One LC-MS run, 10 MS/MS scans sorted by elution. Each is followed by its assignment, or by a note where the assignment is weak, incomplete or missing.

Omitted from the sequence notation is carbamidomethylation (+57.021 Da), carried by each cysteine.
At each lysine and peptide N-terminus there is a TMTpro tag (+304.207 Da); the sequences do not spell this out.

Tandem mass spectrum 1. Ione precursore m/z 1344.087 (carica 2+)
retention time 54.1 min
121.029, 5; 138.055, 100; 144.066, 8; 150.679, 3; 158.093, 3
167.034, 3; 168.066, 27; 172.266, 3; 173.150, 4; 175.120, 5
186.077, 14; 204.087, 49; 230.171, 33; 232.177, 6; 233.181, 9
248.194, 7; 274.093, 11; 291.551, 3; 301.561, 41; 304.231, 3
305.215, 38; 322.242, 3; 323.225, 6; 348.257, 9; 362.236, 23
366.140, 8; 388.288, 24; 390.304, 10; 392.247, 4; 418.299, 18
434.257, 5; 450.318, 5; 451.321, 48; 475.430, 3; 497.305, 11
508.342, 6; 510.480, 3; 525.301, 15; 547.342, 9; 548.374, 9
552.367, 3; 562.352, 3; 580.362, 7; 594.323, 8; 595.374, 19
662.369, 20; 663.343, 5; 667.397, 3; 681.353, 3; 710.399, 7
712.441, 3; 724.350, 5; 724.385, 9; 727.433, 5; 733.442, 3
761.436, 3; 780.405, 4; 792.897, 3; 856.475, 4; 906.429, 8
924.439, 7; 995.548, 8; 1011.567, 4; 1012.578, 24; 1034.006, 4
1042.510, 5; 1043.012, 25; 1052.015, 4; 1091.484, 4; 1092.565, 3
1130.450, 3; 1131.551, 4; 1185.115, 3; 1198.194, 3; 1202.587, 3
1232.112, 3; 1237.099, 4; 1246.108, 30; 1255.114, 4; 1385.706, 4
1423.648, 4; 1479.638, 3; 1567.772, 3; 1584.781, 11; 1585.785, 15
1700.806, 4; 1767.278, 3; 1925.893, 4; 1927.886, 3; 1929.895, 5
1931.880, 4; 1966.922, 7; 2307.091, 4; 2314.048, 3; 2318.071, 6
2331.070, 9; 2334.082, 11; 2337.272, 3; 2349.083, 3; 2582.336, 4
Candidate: GYS[Phospho]S[Phospho]QDAEEQDREFEK via the M+1 peak (fairly confident)
Annotated peaks:
mz,ion
305.22,intact tag
362.24,b1
451.32,y1
497.31,a2
525.30,b2
562.35,y2-H2O
580.36,y2
594.32,b3-H3PO4
710.40,y3-NH3
727.43,y3
792.90,y10^2
856.48,y4
995.55,y5-NH3
1012.58,y5
1567.77,y10-NH3
1584.78,y10
1585.79,y10 iso1

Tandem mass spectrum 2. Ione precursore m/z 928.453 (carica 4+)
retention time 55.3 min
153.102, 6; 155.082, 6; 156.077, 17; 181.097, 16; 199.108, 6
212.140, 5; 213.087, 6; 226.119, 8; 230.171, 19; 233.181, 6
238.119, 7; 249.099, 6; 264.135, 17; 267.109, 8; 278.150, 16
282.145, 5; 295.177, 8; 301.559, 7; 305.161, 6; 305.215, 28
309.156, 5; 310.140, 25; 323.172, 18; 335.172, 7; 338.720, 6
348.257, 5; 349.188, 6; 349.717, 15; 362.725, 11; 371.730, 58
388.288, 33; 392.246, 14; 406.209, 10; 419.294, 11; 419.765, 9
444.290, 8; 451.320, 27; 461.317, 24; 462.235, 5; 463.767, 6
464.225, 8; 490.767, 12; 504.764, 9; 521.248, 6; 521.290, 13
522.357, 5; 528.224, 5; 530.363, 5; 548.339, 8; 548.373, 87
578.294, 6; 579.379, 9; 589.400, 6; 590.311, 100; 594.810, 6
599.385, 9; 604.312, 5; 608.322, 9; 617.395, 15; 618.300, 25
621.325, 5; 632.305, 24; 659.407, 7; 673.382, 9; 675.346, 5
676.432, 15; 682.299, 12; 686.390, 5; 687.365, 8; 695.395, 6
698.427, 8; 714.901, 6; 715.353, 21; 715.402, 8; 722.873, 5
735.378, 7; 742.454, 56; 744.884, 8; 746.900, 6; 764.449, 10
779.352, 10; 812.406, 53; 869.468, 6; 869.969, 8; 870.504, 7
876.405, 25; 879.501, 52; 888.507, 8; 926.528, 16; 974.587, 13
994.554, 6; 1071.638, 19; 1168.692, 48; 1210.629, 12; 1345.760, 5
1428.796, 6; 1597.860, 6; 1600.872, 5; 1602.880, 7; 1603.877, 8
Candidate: RPTT[Phospho]PAPT[Phospho]PTTPPQPPDPSKPPPGPM[Oxidation]QH via the M+2 peak (tentative); alternatively RPTT[Phospho]PAPT[Phospho]PTTPPQ[Deamidated]PPDPSKPPPGPM[Oxidation]QH via the M+1 peak (doubtful)
Deamidation and a 13C precursor both add about 1 Da.
Annotated peaks under the best match:
mz,ion
156.08,y1
267.11,y2-NH3
305.22,intact tag
371.73,b4-H3PO4^2
461.32,b1
464.23,y4-CH4SO
504.76,b6^2
521.25,y5-CH4SO
528.22,y4
594.81,b8-H3PO4^2
618.30,y6-CH4SO
682.30,y6
714.90,y11-CH4SO^2
715.35,y7-CH4SO
715.40,y11-CH4SO^2 iso1
742.45,b4-H3PO4
746.90,y11^2
779.35,y7
812.41,y8-CH4SO
876.41,y8
1428.80,y11-CH4SO

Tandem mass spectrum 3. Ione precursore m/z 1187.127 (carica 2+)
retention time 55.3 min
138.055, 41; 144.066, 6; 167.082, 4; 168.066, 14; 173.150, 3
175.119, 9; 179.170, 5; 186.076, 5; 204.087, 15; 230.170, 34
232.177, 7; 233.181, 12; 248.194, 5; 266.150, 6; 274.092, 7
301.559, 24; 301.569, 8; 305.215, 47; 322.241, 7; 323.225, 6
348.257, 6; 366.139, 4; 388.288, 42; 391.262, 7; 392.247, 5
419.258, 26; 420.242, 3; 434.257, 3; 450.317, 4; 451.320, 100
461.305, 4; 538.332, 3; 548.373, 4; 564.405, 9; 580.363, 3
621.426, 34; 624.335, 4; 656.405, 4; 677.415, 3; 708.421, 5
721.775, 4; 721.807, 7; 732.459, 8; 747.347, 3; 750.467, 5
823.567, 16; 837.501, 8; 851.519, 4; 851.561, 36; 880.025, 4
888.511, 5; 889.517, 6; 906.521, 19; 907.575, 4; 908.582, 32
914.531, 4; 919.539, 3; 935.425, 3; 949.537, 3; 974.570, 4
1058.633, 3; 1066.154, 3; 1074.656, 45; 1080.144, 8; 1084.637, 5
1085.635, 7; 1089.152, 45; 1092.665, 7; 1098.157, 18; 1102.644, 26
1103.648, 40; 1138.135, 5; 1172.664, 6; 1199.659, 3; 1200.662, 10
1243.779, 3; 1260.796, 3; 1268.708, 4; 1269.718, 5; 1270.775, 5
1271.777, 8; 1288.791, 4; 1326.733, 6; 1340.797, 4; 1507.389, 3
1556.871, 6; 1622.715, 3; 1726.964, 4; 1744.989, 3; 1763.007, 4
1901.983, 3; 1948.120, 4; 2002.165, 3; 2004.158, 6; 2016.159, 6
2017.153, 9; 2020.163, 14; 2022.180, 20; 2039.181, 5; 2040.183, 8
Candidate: NKGPS[Phospho]PVS[Phospho]SEGIK via the M+1 peak (fairly confident)
Annotated peaks:
mz,ion
305.22,intact tag
391.26,a1
419.26,b1
451.32,y1
564.41,y2
621.43,y3
732.46,y4-H2O
750.47,y4
823.57,a2
837.50,y5
851.56,b2
906.52,y6-H3PO4
908.58,b3
1074.66,b5-H3PO4
1102.64,y8-H3PO4
1103.65,y8-H3PO4 iso1
1270.78,b7-H3PO4
1271.78,b7-H3PO4 iso1

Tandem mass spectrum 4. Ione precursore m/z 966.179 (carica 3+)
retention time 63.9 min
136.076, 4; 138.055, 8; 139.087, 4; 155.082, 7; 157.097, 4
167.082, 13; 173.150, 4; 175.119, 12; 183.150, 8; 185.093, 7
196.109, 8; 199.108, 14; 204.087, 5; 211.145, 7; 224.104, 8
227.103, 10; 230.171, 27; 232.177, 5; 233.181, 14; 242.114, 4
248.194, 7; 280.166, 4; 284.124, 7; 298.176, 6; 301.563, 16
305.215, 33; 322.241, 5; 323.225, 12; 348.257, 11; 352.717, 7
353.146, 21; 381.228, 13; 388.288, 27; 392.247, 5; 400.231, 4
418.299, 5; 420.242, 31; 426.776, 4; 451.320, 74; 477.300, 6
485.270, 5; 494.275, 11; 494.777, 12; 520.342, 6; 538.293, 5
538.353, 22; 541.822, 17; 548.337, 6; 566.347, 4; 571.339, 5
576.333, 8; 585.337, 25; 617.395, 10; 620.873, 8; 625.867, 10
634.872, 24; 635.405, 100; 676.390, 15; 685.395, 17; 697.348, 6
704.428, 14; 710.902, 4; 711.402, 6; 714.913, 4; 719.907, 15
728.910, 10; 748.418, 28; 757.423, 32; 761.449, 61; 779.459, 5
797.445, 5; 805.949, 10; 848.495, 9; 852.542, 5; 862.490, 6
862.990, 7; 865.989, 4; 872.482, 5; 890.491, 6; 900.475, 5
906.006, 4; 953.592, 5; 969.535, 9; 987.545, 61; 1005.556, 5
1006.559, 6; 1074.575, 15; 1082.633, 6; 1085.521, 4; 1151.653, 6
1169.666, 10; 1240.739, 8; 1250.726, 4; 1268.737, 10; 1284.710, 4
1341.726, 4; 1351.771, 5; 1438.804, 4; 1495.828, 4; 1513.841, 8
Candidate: DKTESVTSGPLSPEGS[Phospho]PSK via the M+1 peak (confident)
Annotated peaks:
mz,ion
155.08,internal GP
157.10,internal SP-CO
167.08,internal SP-H2O
183.15,internal PL-CO
185.09,internal SP
199.11,internal PE-CO
211.15,internal PL
224.10,internal SGP-H2O
227.10,internal PE
242.11,internal SGP
280.17,internal PLS-H2O
284.12,internal PEG
298.18,internal PLS
305.22,intact tag
352.72,y4-H3PO4^2
381.23,y5-H3PO4^2
392.25,a1
420.24,b1
426.78,b2^2
451.32,y1
477.30,b3^2
494.28,y7-H3PO4^2
494.78,y7-H3PO4^2 iso1
520.34,y2-H2O
538.35,y2
541.82,b4^2
576.33,b5-H2O^2
585.34,b5^2
617.40,y3-H2O
625.87,b6-H2O^2
634.87,b6^2
635.41,y3
676.39,b7-H2O^2
685.40,b7^2
704.43,y4-H3PO4
719.91,b8-H2O^2
728.91,b8^2
748.42,b9-H2O^2
757.42,b9^2
761.45,y5-H3PO4
805.95,b10^2
852.54,b2
862.49,b11^2
862.99,b11^2 iso1
890.49,y6-H3PO4
906.01,b12^2
953.59,b3
987.55,y7-H3PO4
1074.58,y8-H3PO4
1082.63,b4
1085.52,y7
1151.65,b5-H2O
1169.67,b5
1240.74,a6
1250.73,b6-H2O
1268.74,b6
1284.71,y10-H3PO4
1341.73,y11-H3PO4
1351.77,b7-H2O
1438.80,b8-H2O
1495.83,b9-H2O
1513.84,b9

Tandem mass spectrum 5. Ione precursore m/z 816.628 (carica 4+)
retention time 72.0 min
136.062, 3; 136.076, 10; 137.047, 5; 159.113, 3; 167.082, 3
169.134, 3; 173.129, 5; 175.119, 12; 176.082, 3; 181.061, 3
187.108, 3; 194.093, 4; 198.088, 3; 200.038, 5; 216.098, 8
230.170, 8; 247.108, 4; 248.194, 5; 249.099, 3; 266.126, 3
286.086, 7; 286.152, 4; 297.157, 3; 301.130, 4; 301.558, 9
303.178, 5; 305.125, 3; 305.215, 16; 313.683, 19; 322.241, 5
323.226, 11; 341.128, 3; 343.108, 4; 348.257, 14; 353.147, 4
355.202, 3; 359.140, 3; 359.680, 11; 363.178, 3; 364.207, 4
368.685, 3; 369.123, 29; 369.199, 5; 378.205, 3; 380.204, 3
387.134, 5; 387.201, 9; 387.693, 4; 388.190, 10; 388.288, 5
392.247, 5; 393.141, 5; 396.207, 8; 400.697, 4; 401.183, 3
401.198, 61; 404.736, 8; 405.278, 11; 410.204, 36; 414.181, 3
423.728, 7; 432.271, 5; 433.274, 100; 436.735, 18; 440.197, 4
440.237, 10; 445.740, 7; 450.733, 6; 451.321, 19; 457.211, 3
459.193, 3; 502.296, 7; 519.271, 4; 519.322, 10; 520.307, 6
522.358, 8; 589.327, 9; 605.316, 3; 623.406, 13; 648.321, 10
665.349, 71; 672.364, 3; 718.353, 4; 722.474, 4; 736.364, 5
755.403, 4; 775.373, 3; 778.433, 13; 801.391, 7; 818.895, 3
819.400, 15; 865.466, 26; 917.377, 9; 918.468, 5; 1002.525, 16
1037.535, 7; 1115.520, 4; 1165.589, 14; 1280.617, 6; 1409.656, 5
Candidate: QSS[Phospho]M[Oxidation]TVVSQYDNLEDYHSLPQHQR via the M+1 peak (fairly confident); alternatively QS[Phospho]SM[Oxidation]TVVSQYDNLEDYHSLPQHQR via the M+1 peak (doubtful)
The peaks do not settle the modification site.
Annotated peaks under the best match:
mz,ion
136.08,imm. Y
175.12,y1
286.15,y2-NH3
303.18,y2
305.22,intact tag
363.18,internal PQH
393.14,internal YDN
405.28,a1
433.27,b1
440.24,y3
502.30,b2-H2O
520.31,b2
589.33,b3-H3PO4
648.32,y5-NH3
665.35,y5
736.36,b4-H3PO4
778.43,y6
818.90,y13^2
819.40,y13^2 iso1
865.47,y7
917.38,b5-H2O
1002.53,y8
1115.52,b7-H2O
1165.59,y9
1280.62,y10
1409.66,y11

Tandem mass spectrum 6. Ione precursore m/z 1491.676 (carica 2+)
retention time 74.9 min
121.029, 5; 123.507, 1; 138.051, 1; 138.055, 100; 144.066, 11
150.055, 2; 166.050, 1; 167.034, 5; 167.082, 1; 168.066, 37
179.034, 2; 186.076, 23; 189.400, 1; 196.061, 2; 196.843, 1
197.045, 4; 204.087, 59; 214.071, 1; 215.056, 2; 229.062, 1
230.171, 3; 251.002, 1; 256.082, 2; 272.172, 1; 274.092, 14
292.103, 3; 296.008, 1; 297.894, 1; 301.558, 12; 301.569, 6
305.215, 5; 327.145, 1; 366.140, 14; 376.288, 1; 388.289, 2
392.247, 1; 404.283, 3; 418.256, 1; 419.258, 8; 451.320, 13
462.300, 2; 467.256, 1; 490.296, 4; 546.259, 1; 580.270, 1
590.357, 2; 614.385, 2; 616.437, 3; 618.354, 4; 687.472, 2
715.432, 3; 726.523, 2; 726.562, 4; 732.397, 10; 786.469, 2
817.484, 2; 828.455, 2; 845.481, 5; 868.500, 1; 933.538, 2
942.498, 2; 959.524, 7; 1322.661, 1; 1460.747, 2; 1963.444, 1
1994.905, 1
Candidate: NAQNINPS[Phospho]SSQNS[Phospho]QNFATYK via the M+1 peak (doubtful); alternatively NAQNINPS[Phospho]S[Phospho]SQNSQN[Deamidated]FATYK (doubtful); alternatively NAQNINPSS[Phospho]SQNS[Phospho]QNFATYK via the M+1 peak (doubtful); alternatively NAQNINPS[Phospho]S[Phospho]SQN[Deamidated]SQNFATYK (doubtful)
Annotated peaks under the best match:
mz,ion
305.22,intact tag
419.26,b1
451.32,y1
462.30,a2
490.30,b2
590.36,a3
614.39,y2
618.35,b3
715.43,y3
732.40,b4
786.47,y4
817.48,a5
828.46,b5-NH3
845.48,b5
933.54,y5
942.50,b6-NH3
959.52,b6

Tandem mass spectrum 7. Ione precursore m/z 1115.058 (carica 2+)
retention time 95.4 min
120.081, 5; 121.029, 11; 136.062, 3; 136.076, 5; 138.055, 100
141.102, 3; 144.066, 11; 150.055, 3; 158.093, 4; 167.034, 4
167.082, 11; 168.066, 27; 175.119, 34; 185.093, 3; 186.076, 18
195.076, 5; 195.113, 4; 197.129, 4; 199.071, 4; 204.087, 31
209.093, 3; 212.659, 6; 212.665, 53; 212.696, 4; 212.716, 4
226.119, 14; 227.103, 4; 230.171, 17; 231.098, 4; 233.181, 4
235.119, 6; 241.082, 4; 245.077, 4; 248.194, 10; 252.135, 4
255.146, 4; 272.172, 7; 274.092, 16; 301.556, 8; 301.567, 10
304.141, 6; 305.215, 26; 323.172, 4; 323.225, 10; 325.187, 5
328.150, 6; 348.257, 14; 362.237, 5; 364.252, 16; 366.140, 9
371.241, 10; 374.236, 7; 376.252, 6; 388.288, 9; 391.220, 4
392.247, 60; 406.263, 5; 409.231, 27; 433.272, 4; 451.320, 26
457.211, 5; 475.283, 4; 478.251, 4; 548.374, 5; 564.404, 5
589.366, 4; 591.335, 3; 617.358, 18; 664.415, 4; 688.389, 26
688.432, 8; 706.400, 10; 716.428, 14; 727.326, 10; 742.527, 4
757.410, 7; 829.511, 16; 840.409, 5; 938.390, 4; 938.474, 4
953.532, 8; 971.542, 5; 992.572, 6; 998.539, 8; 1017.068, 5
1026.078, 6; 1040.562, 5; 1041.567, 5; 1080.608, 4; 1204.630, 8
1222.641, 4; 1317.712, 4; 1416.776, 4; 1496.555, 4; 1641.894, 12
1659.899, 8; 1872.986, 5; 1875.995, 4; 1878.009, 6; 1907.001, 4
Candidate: SPQVLYS[Phospho]PVSPLS[Phospho]PHR via the M+1 peak (leaning); alternatively SPQVLYS[Phospho]PVS[Phospho]PLSPHR via the M+1 peak (doubtful)
The peaks do not settle the modification site.
Annotated peaks under the best match:
mz,ion
136.08,imm. Y
158.09,y1-NH3
175.12,y1
305.22,intact tag
325.19,internal PQV
364.25,a1
391.22,y3-H2O
392.25,b1
409.23,y3
478.25,y4-H3PO4
589.37,a3
591.34,y5-H3PO4
617.36,b3
688.39,y6-H3PO4
688.43,a4
716.43,b4
829.51,b5
971.54,y9-H3PO4
992.57,b6

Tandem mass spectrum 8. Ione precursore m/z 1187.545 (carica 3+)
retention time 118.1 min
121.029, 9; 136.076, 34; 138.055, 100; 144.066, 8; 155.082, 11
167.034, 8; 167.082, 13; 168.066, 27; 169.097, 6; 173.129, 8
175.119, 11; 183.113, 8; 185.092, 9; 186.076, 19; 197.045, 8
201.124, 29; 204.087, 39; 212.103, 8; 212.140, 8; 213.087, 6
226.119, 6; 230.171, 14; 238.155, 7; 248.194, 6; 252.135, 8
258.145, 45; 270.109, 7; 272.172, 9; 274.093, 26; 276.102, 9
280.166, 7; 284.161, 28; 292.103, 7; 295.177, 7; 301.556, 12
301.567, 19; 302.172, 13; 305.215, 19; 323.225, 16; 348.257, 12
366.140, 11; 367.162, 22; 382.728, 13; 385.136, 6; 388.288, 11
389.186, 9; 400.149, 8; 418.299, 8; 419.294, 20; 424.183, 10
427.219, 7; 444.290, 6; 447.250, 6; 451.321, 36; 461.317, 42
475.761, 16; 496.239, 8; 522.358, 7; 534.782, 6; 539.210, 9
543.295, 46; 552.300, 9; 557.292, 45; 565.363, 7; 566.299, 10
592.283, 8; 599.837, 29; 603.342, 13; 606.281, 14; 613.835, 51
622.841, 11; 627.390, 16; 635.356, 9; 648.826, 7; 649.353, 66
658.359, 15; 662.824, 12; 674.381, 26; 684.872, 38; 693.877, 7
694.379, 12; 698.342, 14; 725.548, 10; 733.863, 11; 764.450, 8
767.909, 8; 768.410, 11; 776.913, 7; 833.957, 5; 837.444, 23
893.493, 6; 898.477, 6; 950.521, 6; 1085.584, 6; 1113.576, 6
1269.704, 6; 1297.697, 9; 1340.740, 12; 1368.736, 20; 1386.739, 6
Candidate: RPS[Phospho]HEGYLAAPSLEGPGPDGDGQM[Oxidation]QLVTS[Phospho]L via the M+1 peak (fairly confident); alternatively RPS[Phospho]HEGYLAAPSLEGPGPDGDGQM[Oxidation]QLVT[Phospho]SL via the M+1 peak (doubtful)
The peaks do not settle the modification site.
Annotated peaks under the best match:
mz,ion
136.08,imm. Y
201.12,y2-H3PO4
212.10,internal GPG
252.14,internal PGP
270.11,internal GPD
302.17,y3-H3PO4
305.22,intact tag
367.16,internal PGPD
382.73,b4-H3PO4^2
385.14,internal PDGD
389.19,internal M[Oxidation]QL
400.15,y3
424.18,internal PGPDG
427.22,internal PSLE
447.25,b5-H3PO4^2
461.32,b1
475.76,b6-H3PO4^2
496.24,b5^2
539.21,internal PGPDGD
557.29,b7-H3PO4^2
606.28,b7^2
613.84,b8-H3PO4^2
627.39,b3-H3PO4
649.35,b9-H3PO4^2
662.82,b8^2
684.87,b10-H3PO4^2
698.34,b9^2
733.86,b10^2
764.45,b4-H3PO4
776.91,b12-H3PO4^2
893.49,b5-H3PO4
950.52,b6-H3PO4
1113.58,b7-H3PO4
1297.70,b9-H3PO4
1368.74,b10-H3PO4

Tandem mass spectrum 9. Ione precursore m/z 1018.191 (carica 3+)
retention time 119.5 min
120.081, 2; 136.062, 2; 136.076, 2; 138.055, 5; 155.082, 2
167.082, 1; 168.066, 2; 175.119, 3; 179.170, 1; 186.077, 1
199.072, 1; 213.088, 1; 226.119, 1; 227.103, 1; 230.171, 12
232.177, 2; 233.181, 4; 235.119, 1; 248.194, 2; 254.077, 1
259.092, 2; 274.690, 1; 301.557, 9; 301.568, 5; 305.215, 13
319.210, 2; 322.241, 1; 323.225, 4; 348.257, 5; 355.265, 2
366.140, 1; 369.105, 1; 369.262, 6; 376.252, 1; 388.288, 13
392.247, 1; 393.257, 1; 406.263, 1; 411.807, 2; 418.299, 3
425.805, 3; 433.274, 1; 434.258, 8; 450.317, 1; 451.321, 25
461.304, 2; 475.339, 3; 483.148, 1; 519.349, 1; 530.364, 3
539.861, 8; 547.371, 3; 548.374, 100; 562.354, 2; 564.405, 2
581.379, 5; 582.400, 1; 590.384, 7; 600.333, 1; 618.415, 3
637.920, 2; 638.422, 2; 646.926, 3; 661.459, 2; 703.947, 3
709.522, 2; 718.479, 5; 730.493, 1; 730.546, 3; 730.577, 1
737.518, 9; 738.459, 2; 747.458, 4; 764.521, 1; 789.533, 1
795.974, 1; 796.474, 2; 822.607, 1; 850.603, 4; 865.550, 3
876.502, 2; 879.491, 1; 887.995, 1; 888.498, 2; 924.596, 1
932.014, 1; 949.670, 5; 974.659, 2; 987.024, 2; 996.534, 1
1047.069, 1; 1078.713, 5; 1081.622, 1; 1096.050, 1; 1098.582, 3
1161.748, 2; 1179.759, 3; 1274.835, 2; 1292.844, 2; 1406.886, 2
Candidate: KIVETINS[Phospho]DS[Phospho]DSEFGIPK via the M+1 peak (fairly confident); alternatively KIVETINS[Phospho]DSDS[Phospho]EFGIPK via the M+1 peak (doubtful)
The peaks do not settle the modification site.
Annotated peaks under the best match:
mz,ion
120.08,imm. F
274.69,y2^2
305.22,intact tag
369.26,b1^2
425.81,b2^2
433.27,y5^2
451.32,y1
475.34,b3^2
530.36,y2-H2O
539.86,b4^2
548.37,y2
581.38,b5-H2O^2
590.38,b5^2
637.92,b6-H2O^2
638.42,b6-H2O^2 iso1
646.93,b6^2
661.46,y3
703.95,b7^2
709.52,a1
718.48,y4
737.52,b1
738.46,b8-H3PO4^2
795.97,b9-H3PO4^2
796.47,b9-H3PO4^2 iso1
822.61,a2
850.60,b2
865.55,y5
949.67,b3
1078.71,b4
1081.62,y7
1161.75,b5-H2O
1179.76,b5
1274.84,b6-H2O
1292.84,b6
1406.89,b7

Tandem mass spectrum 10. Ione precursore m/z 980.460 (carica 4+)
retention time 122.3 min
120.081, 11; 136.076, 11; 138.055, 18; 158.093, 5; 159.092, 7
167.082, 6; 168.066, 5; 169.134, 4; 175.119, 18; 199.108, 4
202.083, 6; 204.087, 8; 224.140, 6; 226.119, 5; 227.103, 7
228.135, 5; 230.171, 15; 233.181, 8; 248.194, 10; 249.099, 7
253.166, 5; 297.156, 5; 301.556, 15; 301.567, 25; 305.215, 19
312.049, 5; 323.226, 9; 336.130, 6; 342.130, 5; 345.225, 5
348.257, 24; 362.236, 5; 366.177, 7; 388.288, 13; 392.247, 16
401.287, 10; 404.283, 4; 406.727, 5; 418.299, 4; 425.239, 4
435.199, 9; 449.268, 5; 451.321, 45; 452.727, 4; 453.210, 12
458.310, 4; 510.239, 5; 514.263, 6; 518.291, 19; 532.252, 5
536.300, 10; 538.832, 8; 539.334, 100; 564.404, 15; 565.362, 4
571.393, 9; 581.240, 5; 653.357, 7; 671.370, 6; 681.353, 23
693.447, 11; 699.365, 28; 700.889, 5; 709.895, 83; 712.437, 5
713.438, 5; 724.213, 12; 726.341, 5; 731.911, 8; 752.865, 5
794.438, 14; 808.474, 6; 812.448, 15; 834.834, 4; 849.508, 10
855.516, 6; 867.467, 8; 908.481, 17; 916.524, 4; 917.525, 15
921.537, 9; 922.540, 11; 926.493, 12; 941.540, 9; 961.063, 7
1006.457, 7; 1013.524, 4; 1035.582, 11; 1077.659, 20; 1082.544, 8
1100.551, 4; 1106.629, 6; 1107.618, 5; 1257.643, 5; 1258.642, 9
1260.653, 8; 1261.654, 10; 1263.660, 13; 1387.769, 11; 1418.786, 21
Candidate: SGSYLNSSINS[Phospho]AWS[Phospho]EHSLDPEDIRDELK via the M+1 peak (tentative); alternatively SGSYLNSS[Phospho]INS[Phospho]AWSEHSLDPEDIRDELK via the M+1 peak (doubtful); alternatively SGSYLNSS[Phospho]INSAWS[Phospho]EHSLDPEDIRDELK via the M+1 peak (doubtful); alternatively SGSYLNSSINSAWS[Phospho]EHS[Phospho]LDPEDIRDELK via the M+1 peak (doubtful)
The peaks do not settle the modification site.
Annotated peaks under the best match:
mz,ion
136.08,imm. Y
159.09,imm. W
199.11,internal PE-CO
202.08,internal NS
227.10,internal PE
228.14,internal LN
305.22,intact tag
342.13,internal DPE
392.25,b1
449.27,b2
451.32,y1
453.21,internal HSLD
514.26,internal EDIR
518.29,b3-H2O
536.30,b3
539.33,y6^2
564.40,y2
671.37,a4
681.35,b4-H2O
693.45,y3
699.37,b4
700.89,y9-H2O^2
709.90,y9^2
726.34,internal PEDIRD
794.44,b5-H2O
808.47,y4
812.45,b5
867.47,y12^2
908.48,b6-H2O
926.49,b6
1013.52,b7
1077.66,y6
1082.54,b8-H2O
1100.55,b8
1418.79,y9

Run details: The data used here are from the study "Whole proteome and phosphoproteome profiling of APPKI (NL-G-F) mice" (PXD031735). The sample derives from Mus musculus. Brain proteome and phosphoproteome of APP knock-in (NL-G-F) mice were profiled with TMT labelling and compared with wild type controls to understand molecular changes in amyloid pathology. Proteins were cut into peptides with trypsin. Run on Q Exactive HF, fragmented with HCD.